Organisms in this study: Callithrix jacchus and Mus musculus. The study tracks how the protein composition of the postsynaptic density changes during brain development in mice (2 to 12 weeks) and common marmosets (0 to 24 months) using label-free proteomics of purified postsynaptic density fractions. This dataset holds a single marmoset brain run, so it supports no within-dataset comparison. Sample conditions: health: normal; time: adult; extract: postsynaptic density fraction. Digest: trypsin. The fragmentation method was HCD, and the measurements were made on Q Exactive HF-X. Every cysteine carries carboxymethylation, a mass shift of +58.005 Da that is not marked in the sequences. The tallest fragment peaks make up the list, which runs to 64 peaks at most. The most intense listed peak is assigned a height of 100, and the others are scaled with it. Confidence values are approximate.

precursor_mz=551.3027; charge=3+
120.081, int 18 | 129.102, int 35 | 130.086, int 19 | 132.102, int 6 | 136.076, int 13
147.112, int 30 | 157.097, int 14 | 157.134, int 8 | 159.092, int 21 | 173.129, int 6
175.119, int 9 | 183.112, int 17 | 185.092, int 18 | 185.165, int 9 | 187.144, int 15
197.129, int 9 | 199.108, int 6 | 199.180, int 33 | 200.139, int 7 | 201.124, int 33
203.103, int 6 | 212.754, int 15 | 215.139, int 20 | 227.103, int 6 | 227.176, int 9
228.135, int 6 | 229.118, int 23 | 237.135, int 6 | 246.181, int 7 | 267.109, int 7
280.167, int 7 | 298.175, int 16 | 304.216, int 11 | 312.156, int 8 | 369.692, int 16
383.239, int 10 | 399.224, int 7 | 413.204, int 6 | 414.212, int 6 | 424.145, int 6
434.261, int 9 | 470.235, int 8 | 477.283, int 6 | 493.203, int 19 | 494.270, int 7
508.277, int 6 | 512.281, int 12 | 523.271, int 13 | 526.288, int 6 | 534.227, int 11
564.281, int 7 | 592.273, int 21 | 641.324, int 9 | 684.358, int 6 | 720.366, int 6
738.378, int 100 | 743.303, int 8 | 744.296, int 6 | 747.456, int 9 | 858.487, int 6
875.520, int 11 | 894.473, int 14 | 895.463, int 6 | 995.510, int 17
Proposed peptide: LDITTLTGVPEEHVK, probability 99%
Elemental formula: C73H122N18O25; Calculated monoisotopic mass: 1650.8829 Da; Backbone bonds with an ion: 9 of 14; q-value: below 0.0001; Protein: NADH dehydrogenase [ubiquinone] iron-sulfur protein 4, mitochondrial (NDUFS4, U3CCC1); Organism: Callithrix jacchus
Peak assignments: 147.112 -> y(1) | 246.181 -> y(2) | 383.239 -> y(3) | 512.281 -> y(4) | 641.324 -> y(5) | 738.378 -> y(6) | 369.692 -> y(6)^2+ | 894.473 -> y(8) | 995.510 -> y(9) | 229.118 -> b(2) | 129.102 -> y(1)-18 | 130.086 -> y(1)-17 | 494.270 -> y(4)-18 | 720.366 -> y(6)-18 | 526.288 -> b(5)-18 | 201.124 -> a(2) | 493.203 -> internal-PEEH | 592.273 -> internal-PEEHV